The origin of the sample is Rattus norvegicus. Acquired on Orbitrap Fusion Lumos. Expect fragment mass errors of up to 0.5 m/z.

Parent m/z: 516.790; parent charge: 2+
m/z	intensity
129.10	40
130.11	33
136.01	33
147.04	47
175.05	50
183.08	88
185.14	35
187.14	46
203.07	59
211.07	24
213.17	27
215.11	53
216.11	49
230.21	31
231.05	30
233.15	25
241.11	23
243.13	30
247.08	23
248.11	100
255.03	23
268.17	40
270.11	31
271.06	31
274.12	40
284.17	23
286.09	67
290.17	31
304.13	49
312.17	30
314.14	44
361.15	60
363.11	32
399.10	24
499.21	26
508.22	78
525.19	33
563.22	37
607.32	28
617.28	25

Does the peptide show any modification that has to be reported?
Yes. To report: ammonia loss on the N-terminus.

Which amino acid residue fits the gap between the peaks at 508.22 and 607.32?
For a gap of 99.10, the match is valine (V), with residue mass 99.07.

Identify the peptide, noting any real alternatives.
[Ammonia-loss]-QVTNVFITK
Match confidence: high, 99%

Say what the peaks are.
147.04 (y1) | 183.08 (a2) | 211.07 (b2) | 248.11 (y2) | 284.17 (a3) | 304.13 (y5^2+) | 312.17 (b3) | 361.15 (y3) | 508.22 (y4) | 525.19 (b5) | 607.32 (y5)

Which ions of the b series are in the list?
b2, b3 and b5.

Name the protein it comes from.
Ectonucleotide pyrophosphatase/phosphodiesterase family member 5 (Enpp5, P84039), residues 63 to 71.